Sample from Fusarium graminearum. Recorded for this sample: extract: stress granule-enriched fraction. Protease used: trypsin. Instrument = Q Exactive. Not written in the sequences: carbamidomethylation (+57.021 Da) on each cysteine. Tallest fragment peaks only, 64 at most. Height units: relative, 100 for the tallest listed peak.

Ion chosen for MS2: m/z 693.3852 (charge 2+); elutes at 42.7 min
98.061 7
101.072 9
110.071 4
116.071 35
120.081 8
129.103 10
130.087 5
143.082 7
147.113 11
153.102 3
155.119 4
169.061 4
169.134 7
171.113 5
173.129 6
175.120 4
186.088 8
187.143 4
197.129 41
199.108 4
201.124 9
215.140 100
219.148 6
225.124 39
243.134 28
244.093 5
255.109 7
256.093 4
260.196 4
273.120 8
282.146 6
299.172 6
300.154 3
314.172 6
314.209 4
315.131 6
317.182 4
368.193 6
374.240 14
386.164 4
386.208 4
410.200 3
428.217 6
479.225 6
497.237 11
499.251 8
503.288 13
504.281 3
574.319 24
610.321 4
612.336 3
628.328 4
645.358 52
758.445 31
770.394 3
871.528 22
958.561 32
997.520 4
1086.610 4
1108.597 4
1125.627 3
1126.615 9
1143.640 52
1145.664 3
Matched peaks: 101.072: imm Q, 116.071: a1, 129.103: y1-H2O, 130.087: y1-NH3, 143.082: int AA, 147.113: y1, 173.129: int SL-CO, 186.088: int GQ, 201.124: int SL, 215.140: a2, 225.124: b2-H2O, 243.134: b2, 244.093: int EN, 255.109: int GQS-H2O, 260.196: y2, 273.120: int GQS, 282.146: b3-H2O, 300.154: b3, 314.172: y6-H2O²⁺, 314.209: int SLI, 315.131: int AEN, 374.240: y3, 410.200: b4-H2O, 428.217: b4, 497.237: b5-H2O, 503.288: y4, 574.319: y5, 610.321: b6-H2O, 628.328: b6, 645.358: y6, 758.445: y7, 871.528: y8, 958.561: y9, 1086.610: y10, 1125.627: y11-H2O, 1126.615: y11-NH3, 1143.640: y11
Candidate peptides:
#1 (+42.01)-TVGQSLIAAENLK [tentative]
Neutral mass: 1384.756 Da